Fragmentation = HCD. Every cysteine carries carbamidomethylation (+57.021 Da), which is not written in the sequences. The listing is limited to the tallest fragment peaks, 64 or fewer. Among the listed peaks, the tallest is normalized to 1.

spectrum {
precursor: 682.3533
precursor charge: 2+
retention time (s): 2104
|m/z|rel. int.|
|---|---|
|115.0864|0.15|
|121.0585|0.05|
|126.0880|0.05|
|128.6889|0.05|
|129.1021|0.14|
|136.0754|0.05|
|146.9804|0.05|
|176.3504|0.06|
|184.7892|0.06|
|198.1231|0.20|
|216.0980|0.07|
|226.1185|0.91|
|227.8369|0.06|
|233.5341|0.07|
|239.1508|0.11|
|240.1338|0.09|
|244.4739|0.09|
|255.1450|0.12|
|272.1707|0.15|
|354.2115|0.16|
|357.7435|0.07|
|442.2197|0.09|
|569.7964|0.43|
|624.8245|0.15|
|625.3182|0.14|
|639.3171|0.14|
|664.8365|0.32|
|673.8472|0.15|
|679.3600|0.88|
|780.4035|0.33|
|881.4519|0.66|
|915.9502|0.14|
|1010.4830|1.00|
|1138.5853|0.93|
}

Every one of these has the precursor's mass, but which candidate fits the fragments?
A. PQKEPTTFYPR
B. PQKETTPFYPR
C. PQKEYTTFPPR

B, sequence PQKETTPFYPR. Compare the matched b and y ions: 7 for A, 9 for B and 7 for C.

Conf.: secure, 99%
Annotation:
imm Y	136.0754
a(2)	198.1231
b(2)	226.1185
y(2)-NH3	255.1450
y(2)	272.1707
b(3)	354.2115
y(9)(2+)	569.7964
y(10)-H2O(2+)	624.8245
y(10)-NH3(2+)	625.3182
p-NH3(2+)	673.8472
y(5)	679.3600
y(6)	780.4035
y(7)	881.4519
y(8)	1010.4830
y(9)	1138.5853